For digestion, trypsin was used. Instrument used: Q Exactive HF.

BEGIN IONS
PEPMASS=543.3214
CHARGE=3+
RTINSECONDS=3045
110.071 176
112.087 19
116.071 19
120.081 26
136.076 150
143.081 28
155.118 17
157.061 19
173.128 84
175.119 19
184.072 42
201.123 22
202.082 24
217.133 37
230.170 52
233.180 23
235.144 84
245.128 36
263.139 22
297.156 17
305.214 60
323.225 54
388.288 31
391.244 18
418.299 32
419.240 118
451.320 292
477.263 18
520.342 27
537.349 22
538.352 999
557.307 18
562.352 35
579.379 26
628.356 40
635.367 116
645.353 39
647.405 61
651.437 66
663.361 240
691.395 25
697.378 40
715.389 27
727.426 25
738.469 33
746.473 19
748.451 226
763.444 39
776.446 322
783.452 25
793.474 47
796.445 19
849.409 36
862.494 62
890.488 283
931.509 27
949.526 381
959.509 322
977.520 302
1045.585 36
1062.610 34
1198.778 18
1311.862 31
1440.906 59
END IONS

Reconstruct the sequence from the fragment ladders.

The precursor ion at m/z 543.3214 carries charge 3+, so its neutral mass is 1626.942 Da.

From a start of water plus a proton (19.018), the y ions read from the C-terminal end:
y1 451.320: +432.302 = K(+304.21)
y2 538.352: +87.032 = S
y3 651.437: +113.085 = L/I
y4 738.469: +87.032 = S
From: last y ion; to: whole peptide (MH+); difference: 889.48 = residues left unassigned

The b ions, taken from the N-terminus, build up from a proton (1.007):
b2 263.139: +262.132 = tentatively V + Y, order unknown
b3 419.240: +156.101 = R
b5 663.361: +244.121 = tentatively F + P, or L/I + M, order unknown
b6 776.446: +113.085 = L/I
b7 890.488: +114.042 = N
b8 977.520: +87.032 = S
Mass difference, last b ion to MH+ minus H2O: 632.42 = residues left unassigned

Combined: (262.132 Da)R(244.121 Da)LNSLSK(tmtpro). These steps give only the mass of each gap. I and L are not distinguished.

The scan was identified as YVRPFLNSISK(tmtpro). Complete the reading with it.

- YV: calculated 262.132, observed 262.132
- PF: calculated 244.121, observed 244.121
The peptide's calculated mass is 1626.942 Da.

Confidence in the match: 99%
Ions assigned: {"imm(R-NH3)": 112.09, "imm(F)": 120.08, "imm(Y)": 136.08, "int. SI-CO": 173.13, "int. NS-H2O": 184.07, "int. SI": 201.12, "int. NS": 202.08, "a2": 235.14, "b2-H2O": 245.13, "b2": 263.14, "intact tag": 305.21, "a3": 391.24, "b3": 419.24, "y1": 451.32, "y2-H2O": 520.34, "y2": 538.35, "a5": 635.37, "b5-H2O": 645.35, "y3": 651.44, "b5": 663.36, "y4": 738.47, "a6": 748.45, "b6": 776.45, "a7": 862.49, "b7": 890.49, "a8": 949.53, "b8-H2O": 959.51, "b8": 977.52}